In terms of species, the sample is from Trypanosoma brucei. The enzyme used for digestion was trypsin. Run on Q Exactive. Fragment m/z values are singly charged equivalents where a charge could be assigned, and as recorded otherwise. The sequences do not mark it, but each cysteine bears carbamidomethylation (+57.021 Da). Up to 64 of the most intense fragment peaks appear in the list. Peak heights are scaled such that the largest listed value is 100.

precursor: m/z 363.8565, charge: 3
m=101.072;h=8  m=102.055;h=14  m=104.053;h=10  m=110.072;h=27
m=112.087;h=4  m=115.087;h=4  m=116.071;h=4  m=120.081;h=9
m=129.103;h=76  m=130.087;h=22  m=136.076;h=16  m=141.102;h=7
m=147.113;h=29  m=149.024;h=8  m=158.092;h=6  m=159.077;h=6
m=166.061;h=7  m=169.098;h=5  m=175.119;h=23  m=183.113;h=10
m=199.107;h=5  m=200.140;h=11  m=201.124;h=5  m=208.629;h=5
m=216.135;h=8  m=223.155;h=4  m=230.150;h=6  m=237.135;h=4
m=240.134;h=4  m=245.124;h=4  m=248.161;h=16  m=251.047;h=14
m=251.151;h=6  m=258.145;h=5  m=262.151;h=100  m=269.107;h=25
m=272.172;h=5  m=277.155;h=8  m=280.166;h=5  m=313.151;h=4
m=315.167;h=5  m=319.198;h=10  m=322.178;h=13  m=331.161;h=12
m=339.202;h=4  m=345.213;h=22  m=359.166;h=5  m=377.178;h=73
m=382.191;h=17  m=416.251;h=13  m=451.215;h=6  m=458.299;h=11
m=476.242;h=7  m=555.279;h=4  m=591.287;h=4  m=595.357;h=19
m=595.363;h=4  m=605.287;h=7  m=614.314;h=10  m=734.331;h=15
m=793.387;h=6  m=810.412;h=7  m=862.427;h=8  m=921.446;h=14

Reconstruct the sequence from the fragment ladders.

With a charge of 3+, the precursor at m/z 363.8565 amounts to 1088.548 Da as a neutral molecule.

In the y series, reading runs from the C-terminus and begins at water plus a proton (19.018):
y1 175.119: +156.101 = R
y2 262.151: +87.032 = S
y3 377.178: +115.027 = D
y4 476.242: +99.064 = V
y5 605.287: +129.045 = E
y6 734.331: +129.044 = E
y7 862.427: +128.096 = K
Remaining mass between the last y ion and MH+: 227.13 = a gap consistent with A + R, or L/I + N, or Q + V

Combined: (227.13 Da)KEEVDSR. These steps give only the mass of each gap.

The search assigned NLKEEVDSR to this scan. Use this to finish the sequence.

NL accounts for the 227.13 gap (calc. 227.127).
The peptide's calculated mass is 1088.546 Da.

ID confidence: secure, 99%
Labelled peaks:
175.119	y1 +R
262.151	y2 +S
377.178	y3 +D
476.242	y4 +V
605.287	y5 +E
734.331	y6 +E
862.427	y7 +K
614.314	b5
158.092	y1-NH3
245.124	y2-NH3
359.166	y3-H2O
339.202	b3-NH3
200.140	a2
102.055	immonium E
112.087	immonium R-NH3